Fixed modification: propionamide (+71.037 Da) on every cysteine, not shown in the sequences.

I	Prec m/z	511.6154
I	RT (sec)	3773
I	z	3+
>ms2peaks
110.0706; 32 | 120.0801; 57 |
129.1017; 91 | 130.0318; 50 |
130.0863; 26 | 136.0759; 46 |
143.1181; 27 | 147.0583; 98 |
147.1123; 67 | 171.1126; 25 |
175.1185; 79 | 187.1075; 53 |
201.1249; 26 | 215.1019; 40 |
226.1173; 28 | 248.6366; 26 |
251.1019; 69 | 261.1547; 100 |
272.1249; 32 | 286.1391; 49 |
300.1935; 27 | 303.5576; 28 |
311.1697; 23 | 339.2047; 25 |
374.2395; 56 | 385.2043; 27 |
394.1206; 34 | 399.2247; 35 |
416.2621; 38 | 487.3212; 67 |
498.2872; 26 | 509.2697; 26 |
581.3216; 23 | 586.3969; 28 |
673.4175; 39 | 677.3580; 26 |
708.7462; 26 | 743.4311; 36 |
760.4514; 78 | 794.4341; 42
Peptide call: VDGLLTCSSVLINK
How sure: firm
Mods: only the fixed ones
Chemical formula: C66H117N17O22S
Calculated monoisotopic mass: 1531.8280 Da
Precursor mass error: -2.4 ppm
Matched intensity: 55%
Cleavages seen: 11 of 13
Species: Bos taurus
Observed mass: 1531.824 Da
Order not fixed by the main ion series: V1-D2, T6-C7
Ions assigned:
147.1123,y1
261.1547,y2
374.2395,y3
487.3212,y4
586.3969,y5
673.4175,y6
760.4514,y7
215.1019,b2
272.1249,b3
385.2043,b4
498.2872,b5
129.1017,y1-H2O
130.0863,y1-NH3
743.4311,y7-NH3
509.2697,y9-H2O^2
581.3216,b6-H2O
187.1075,a2
143.1181,int(GL-CO)
171.1126,int(GL)
286.1391,int(DGL)
399.2247,int(DGLL)

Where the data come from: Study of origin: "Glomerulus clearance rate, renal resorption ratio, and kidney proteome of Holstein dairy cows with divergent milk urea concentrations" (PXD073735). The biological source of the sample is Bos taurus. Conditions of this sample: strain: German Holstein; material: kidney cortex and medulla; medium: total mixed ration, 15% crude protein. Cleavage enzyme: trypsin. Analysis was carried out on Q Exactive HF.